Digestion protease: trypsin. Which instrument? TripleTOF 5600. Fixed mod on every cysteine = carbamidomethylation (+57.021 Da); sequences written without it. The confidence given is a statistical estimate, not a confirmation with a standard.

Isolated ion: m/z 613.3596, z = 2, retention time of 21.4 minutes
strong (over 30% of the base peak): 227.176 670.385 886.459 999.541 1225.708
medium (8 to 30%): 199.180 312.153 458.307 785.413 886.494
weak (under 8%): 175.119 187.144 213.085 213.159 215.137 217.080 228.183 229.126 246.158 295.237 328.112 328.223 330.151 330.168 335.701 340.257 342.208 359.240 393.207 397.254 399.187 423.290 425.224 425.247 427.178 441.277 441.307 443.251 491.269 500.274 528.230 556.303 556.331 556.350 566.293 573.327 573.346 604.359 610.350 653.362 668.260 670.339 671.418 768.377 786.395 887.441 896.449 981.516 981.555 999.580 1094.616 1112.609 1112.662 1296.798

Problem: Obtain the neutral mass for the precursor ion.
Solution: Applying (m/z − 1.00728) × 2 yields 1224.705 Da.

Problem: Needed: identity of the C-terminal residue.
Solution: Arginine (R).

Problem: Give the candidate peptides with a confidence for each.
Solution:
- ILLTDPDVLAR (99%)

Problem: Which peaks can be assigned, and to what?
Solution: 175.119 y1; 246.158 y2; 359.240 y3; 458.307 y4; 573.327 y5; 670.385 y6; 335.701 y6++; 785.413 y7; 393.207 y7++; 886.459 y8; 999.541 y9; 500.274 y9++; 1112.609 y10; 227.176 b2; 340.257 b3; 441.307 b4; 556.331 b5; 229.126 y2-NH3; 342.208 y3-NH3; 441.277 y4-NH3; 556.303 y5-NH3; 653.362 y6-NH3; 768.377 y7-NH3; 491.269 y9-H2O++; 1094.616 y10-H2O; 423.290 b4-H2O; 199.180 a2; 604.359 p-H2O++; 1225.708 p; 187.144 int(LT-CO); 213.085 int(DP); 213.159 int(VL); 215.137 int(LT); 217.080 int(TD); 312.153 int(PDV); 328.112 int(DPD); 328.223 int(LLT); 330.168 int(LTD); 427.178 int(DPDV); 443.251 int(LLTD)

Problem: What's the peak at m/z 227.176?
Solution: The ion b2 accounts for m/z 227.176: the first 2 residues (IL), charge 1+.